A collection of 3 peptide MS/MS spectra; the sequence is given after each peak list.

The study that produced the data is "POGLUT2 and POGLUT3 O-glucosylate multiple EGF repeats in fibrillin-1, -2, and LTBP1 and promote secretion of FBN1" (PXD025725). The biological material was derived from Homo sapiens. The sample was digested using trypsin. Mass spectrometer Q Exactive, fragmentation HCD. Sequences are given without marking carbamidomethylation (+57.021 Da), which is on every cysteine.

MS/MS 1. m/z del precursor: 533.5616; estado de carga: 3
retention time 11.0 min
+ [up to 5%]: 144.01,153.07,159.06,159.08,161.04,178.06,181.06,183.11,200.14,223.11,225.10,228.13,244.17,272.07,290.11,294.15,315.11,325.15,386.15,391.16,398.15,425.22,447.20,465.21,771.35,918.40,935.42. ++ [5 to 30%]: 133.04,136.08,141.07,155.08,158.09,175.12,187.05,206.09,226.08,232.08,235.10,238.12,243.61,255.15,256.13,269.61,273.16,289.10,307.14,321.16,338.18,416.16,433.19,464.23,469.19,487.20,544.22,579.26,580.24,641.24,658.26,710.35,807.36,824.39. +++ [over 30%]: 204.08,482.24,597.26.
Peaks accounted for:
133.04 a1
136.08 imm(Y)
141.07 GT-H2O internal
155.08 PG internal
158.09 y1-NH3
159.08 GT internal
175.12 y1
200.14 NL-CO internal
204.08 a2
228.13 NL internal
232.08 b2
238.12 PGT-H2O internal
256.13 PGT internal
289.10 CQ internal
321.16 y2-NH3
338.18 y2
386.15 b4
416.16 PGTC internal
425.22 y3
464.23 y4-H2O
465.21 y4-NH3
469.19 b5-H2O
482.24 y4
487.20 b5
544.22 PGTCQ internal
579.26 y5-H2O
580.24 y5-NH3
597.26 y5
658.26 PGTCQN internal
710.35 y6
807.36 y7-NH3
824.39 y7
935.42 y8-NH3
Sequence: CAPGTCQNLDGSYR - 99%
Mods: only the fixed ones
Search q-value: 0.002
Neutral mass: 1597.663 Da

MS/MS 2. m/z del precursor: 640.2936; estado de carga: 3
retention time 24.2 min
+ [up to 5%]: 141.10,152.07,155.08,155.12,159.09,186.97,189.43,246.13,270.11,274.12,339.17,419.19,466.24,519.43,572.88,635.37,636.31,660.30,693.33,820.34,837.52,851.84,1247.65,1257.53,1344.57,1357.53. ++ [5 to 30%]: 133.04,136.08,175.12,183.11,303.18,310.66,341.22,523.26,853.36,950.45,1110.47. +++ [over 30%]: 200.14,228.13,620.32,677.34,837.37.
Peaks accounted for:
133.04 imm(C(cam))
136.08 imm(Y)
155.08 GP internal
175.12 y1
200.14 a2
228.13 b2
246.13 CI-CO internal
274.12 CI internal
303.18 y2
310.66 y5 2+
339.17 y6 2+
341.22 b3
419.19 y7 2+
466.24 y3
523.26 y4
620.32 y5
660.30 y6-NH3
677.34 y6
820.34 y7-NH3
837.37 y7
950.45 y8
1110.47 y9
1257.53 y10
Sequence: NLIGTYM(ox)CICGPGYQR - 99%
Mods: oxidation on M7
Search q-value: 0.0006
Neutral mass: 1917.859 Da

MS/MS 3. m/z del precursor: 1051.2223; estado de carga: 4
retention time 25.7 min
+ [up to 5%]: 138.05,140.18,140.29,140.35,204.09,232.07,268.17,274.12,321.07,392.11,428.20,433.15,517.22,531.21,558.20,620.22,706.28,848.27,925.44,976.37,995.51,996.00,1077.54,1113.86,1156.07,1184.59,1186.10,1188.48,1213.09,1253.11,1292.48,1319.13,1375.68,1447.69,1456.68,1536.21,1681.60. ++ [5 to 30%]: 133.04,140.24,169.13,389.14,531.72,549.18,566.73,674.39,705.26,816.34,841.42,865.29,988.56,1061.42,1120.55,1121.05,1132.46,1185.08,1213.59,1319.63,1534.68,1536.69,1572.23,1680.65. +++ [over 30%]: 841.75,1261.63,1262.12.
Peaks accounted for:
133.04 a1
268.17 PVA internal
392.11 ACC internal
428.20 CPVA internal
549.18 CCLD internal
558.20 b5
674.39 y6
705.26 b6
841.42 y22 3+
841.75 y22 3+ 13C
848.27 b7-NH3
865.29 b7
988.56 y8
995.51 y16 2+
1061.42 b9
1120.55 y18 2+
1121.05 y18 2+ 13C
1132.46 b10
1156.07 y19 2+
1184.59 y20 2+
1213.09 y21 2+
1213.59 y21 2+ 13C
1253.11 y22-NH3 2+
1261.63 y22 2+
1262.12 y22 2+ 13C
1292.48 b11
1319.13 y23 2+
1375.68 y24 2+
1680.65 b14
Sequence: CPDGQFCPVACCLDPGGASYSCCRPLLDKWPTTLSR - 90%
Mods: only the fixed ones
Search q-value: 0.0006
Neutral mass: 4200.860 Da